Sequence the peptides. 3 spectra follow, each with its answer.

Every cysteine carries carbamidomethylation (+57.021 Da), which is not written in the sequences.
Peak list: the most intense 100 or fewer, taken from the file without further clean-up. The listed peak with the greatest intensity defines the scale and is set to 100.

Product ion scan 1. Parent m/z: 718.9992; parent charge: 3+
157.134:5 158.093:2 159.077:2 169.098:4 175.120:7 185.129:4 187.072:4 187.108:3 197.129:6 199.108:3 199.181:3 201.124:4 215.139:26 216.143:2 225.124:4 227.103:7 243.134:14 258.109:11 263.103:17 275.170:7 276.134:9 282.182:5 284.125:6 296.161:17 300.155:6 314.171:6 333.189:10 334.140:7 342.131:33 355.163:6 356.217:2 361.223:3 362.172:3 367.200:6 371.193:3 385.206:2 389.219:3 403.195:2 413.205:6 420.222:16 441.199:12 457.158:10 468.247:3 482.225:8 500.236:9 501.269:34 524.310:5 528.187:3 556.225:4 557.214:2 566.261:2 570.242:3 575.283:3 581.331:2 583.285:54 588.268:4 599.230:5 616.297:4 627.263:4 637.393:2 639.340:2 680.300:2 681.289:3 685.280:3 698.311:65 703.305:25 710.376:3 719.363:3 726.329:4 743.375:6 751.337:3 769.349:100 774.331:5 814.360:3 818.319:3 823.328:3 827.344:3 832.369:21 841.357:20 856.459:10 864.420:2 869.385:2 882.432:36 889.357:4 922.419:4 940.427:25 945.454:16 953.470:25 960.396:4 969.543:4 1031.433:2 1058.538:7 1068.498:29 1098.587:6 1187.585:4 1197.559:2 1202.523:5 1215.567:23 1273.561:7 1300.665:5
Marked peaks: y1 +R at 175.120, y3 +GT at 333.189, y4 +S at 420.222, y5 +Y at 583.285, y6 +D at 698.311, y7 +A at 769.349, y8 +L at 882.432, y9 +A at 953.470, y10 +D at 1068.498, y11 +F at 1215.567, b2 +EI at 243.134, b3 +A at 314.171, b4 +A at 385.206, b5 +D at 500.236, b7 +PE at 726.329, b8 +D at 841.357, b9 +V at 940.427, b11 +FD at 1202.523, b12 +A at 1273.561, y1-NH3 at 158.093, y4-NH3 at 403.195, y5-NH3 at 566.261, y6-H2O at 680.300, y6-NH3 at 681.289, y7-H2O at 751.337, y8-H2O at 864.420, y11-H2O at 1197.559, b2-H2O at 225.124, b3-H2O at 296.161, b4-H2O at 367.200, b5-H2O at 482.225, b9-H2O at 922.419, a2 at 215.139, int. IA-CO at 157.134, int. GT at 159.077, int. IA at 185.129, int. AD at 187.072, int. PE-CO at 199.108, int. PE at 227.103, int. AAD at 258.109, int. FD at 263.103, int. ADP at 284.125, int. DAL at 300.155, int. FDA at 334.140, int. DPE at 342.131, int. AADP at 355.163, int. DVF at 362.172, int. IAAD at 371.193, int. PEDV at 441.199, int. DPED at 457.158, int. PEDVF at 588.268, a2 13C at 216.143
Candidate peptides:
#1 EIAADPEDVFDALADYSGTR (99%)
Protein's organism: Streptomyces rimosus
Precursor neutral mass: 2153.976 Da

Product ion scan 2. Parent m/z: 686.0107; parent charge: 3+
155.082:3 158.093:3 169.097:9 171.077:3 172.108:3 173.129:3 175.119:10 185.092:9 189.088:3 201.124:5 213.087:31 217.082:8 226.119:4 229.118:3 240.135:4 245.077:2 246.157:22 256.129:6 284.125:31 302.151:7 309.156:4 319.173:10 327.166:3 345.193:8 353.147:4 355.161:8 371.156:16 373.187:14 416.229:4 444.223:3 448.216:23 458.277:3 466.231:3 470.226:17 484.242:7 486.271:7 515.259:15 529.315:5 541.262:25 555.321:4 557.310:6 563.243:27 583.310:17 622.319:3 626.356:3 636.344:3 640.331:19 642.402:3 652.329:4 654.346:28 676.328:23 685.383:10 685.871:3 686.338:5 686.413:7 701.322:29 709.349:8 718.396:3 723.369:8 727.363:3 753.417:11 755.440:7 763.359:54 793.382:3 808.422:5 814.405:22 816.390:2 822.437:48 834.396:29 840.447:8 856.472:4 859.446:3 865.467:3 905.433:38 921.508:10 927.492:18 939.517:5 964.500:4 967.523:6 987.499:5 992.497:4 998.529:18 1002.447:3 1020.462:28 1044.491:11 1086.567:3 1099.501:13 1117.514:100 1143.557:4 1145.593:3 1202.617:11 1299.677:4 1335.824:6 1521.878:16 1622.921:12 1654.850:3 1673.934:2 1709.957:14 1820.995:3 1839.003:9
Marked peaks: y1 +R at 175.119, y3 +SG at 319.173, y4 +E at 448.216, y5 +D at 563.243, y6 +L at 676.328, y7 +S at 763.359, y8 +A at 834.396, y9 +A at 905.433, y10 +D at 1020.462, y11 +P at 1117.514, b5 at 484.242, b6 +V at 583.310, b7 +A at 654.346, b8 +V at 753.417, b9 +S at 840.447, b10 +V at 939.517, y1-NH3 at 158.093, y8-H2O at 816.390, y10-H2O at 1002.447, y11-H2O at 1099.501, b5-H2O at 466.231, b9-H2O at 822.437, b10-H2O at 921.508, a7 at 626.356, int. PA at 169.097, int. SL-CO at 173.129, int. PD-CO at 185.092, int. ES-CO at 189.088, int. SL at 201.124, int. PD at 213.087, int. ES at 217.082, int. LD at 229.118, int. DE at 245.077, int. PAS at 256.129, int. PDA at 284.125, int. PDAA at 355.161, int. PASD at 371.156, int. PASDV at 470.226, int. PASDVA at 541.262
Candidate peptides:
#1 IPASDVAVSVPDAASLDESGR (99%)
Protein's organism: Streptomyces rimosus
Precursor neutral mass: 2055.010 Da

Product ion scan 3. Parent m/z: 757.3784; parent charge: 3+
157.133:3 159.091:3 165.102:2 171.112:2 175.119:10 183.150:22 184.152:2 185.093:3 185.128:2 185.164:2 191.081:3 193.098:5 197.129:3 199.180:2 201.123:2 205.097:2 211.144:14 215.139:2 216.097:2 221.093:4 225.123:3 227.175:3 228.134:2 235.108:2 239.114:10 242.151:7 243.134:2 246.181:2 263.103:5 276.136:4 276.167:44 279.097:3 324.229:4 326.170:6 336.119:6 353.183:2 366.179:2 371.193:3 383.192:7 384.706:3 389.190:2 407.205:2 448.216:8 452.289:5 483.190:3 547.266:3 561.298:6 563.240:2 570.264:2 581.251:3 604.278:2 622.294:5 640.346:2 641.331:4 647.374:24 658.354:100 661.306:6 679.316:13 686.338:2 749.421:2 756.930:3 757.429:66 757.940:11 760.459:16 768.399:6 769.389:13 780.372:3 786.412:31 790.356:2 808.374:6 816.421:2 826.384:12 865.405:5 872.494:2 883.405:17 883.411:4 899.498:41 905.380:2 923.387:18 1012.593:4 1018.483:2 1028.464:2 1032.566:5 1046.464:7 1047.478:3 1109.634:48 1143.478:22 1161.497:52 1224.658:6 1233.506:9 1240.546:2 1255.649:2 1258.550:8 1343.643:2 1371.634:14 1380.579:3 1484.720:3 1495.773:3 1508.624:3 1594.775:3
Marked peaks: y1 +R at 175.119, y2 +T at 276.167, y4 +GD at 448.216, y5 +L at 561.298, y6 +P at 658.354, y7 +Q at 786.412, y8 +L at 899.498, y10 +PI at 1109.634, y11 +D at 1224.658, b2 +HT at 239.114, b4 +PA at 407.205, b7 +GTG at 622.294, b8 +G at 679.316, b9 +F at 826.384, b10 +G at 883.405, b11 +Y at 1046.464, b12 +D at 1161.497, b12^2+ at 581.251, b13 +P at 1258.550, b14 +I at 1371.634, b15 +L at 1484.720, y4-NH3^2+ at 216.097, y6-H2O at 640.346, y6-NH3 at 641.331, y7-H2O at 768.399, y7-NH3 at 769.389, y7-H2O^2+ at 384.706, b4-H2O at 389.190, b6-H2O at 547.266, b7-H2O at 604.278, b8-H2O at 661.306, b9-H2O at 808.374, b10-H2O at 865.405, b11-H2O at 1028.464, b12-H2O at 1143.478, b13-H2O at 1240.546, b16-H2O at 1594.775, a14 at 1343.643, int. LG at 171.112, int. PI-CO at 183.150, int. GY-CO at 193.098, int. IL-CO at 199.180, int. GF at 205.097, int. PI at 211.144, int. GY at 221.093, int. IL at 227.175, int. LQ at 242.151, int. YD at 279.097, int. PIL at 324.229, int. DPI at 326.170, int. GYD at 336.119, int. PLGD at 383.192, int. PILQ at 452.289, int. FGYD at 483.190, int. PI-CO 13C at 184.152
Candidate peptides:
#1 HTPAGTGGFGYDPILQPLGDTR (99%)
Protein's organism: Streptomyces rimosus
Precursor neutral mass: 2269.113 Da

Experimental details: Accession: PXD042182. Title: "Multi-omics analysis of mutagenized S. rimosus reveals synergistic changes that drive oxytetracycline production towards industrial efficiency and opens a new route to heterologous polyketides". Sample: Streptomyces rimosus subsp. rimosus. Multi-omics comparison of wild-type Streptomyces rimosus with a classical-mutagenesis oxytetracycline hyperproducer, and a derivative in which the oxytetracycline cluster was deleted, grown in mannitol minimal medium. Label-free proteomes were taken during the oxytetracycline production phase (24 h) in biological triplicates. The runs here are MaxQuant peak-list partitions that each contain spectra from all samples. Proteolysis: trypsin. MS used: Q Exactive HF. Processing: isotope clusters collapsed and converted to charge 1; other peaks left as measured.